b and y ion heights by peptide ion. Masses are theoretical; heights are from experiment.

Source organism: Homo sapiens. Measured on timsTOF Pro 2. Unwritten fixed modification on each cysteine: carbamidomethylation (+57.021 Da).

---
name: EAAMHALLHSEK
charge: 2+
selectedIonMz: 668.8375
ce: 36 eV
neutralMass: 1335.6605
masses: [272.124, 363.187, 500.246, 540.224, 611.261, 613.330, 724.345, 726.414, 797.452, 837.429, 934.510, 1061.520, 1065.551]
heights: [350, 273, 999, 230, 85, 179, 248, 179, 393, 239, 94, 85, 171]
label: ["b3", "y3", "y4", "b5", "b6", "y5", "b7", "y6", "y7", "b8", "y8", "b10", "y9"]

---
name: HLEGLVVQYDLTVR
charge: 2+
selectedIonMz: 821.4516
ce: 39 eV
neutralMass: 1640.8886
masses: [251.150, 274.187, 380.193, 437.214, 488.319, 550.298, 603.346, 649.367, 748.435, 766.409, 876.494, 894.468, 993.536, 1039.557, 1092.605, 1262.710, 1267.668, 1391.753]
heights: [845, 230, 519, 307, 730, 999, 365, 346, 663, 211, 317, 500, 211, 375, 96, 240, 106, 403]
label: ["b2", "y2", "b3", "b4", "y4", "b5", "y5", "b6", "b7", "y6", "b8", "y7", "y8", "b9", "y9", "y11", "b11", "y12"]

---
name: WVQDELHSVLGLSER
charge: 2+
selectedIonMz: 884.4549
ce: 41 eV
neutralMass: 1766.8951
masses: [286.155, 304.162, 391.194, 414.214, 504.278, 529.241, 561.299, 658.283, 674.383, 771.367, 773.452, 860.484, 908.426, 995.458, 997.543]
heights: [672, 606, 819, 164, 557, 934, 999, 377, 606, 410, 197, 360, 360, 377, 835]
label: ["b2", "y2", "y3", "b3", "y4", "b4", "y5", "b5", "y6", "b6", "y7", "y8", "b7", "b8", "y9"]

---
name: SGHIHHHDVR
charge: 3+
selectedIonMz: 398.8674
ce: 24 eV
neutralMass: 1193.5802
masses: [263.640, 274.187, 282.120, 332.170, 389.214, 395.204, 400.699, 457.241, 461.207, 525.771, 526.273, 532.263, 554.281, 663.332, 800.391, 913.475]
heights: [999, 731, 564, 444, 500, 462, 768, 268, 537, 472, 638, 509, 389, 527, 222, 222]
label: ["y4++", "y2", "b3", "y5++", "y3", "b4", "y6++", "y7++", "b8++", "y8++", "y4", "b5", "y9++", "y5", "y6", "y7"]

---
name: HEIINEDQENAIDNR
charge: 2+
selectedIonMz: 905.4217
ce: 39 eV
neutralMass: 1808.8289
masses: [267.109, 380.193, 404.189, 493.277, 517.273, 588.310, 607.320, 702.353, 736.362]
heights: [999, 386, 266, 173, 333, 799, 519, 146, 519]
label: ["b2", "b3", "y3", "b4", "y4", "y5", "b5", "y6", "b6"]

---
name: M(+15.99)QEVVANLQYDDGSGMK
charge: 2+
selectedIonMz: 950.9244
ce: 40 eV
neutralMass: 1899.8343
masses: [276.101, 405.144, 422.207, 504.212, 594.255, 603.281, 674.318, 872.345, 901.445, 1029.503, 1227.531, 1298.568]
heights: [792, 980, 207, 999, 905, 415, 471, 471, 792, 245, 471, 829]
label: ["b2", "b3", "y4", "b4", "y6", "b5", "b6", "y8", "b8", "b9", "y11", "y12"]

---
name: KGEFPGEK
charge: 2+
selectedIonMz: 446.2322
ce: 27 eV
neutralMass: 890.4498
masses: [276.155, 315.166, 333.177, 430.230, 462.235, 559.287, 577.298, 616.309, 706.341, 745.352, 763.362]
heights: [234, 266, 207, 999, 425, 58, 255, 351, 250, 181, 627]
label: ["y2", "b3", "y3", "y4", "b4", "b5", "y5", "b6", "y6", "b7", "y7"]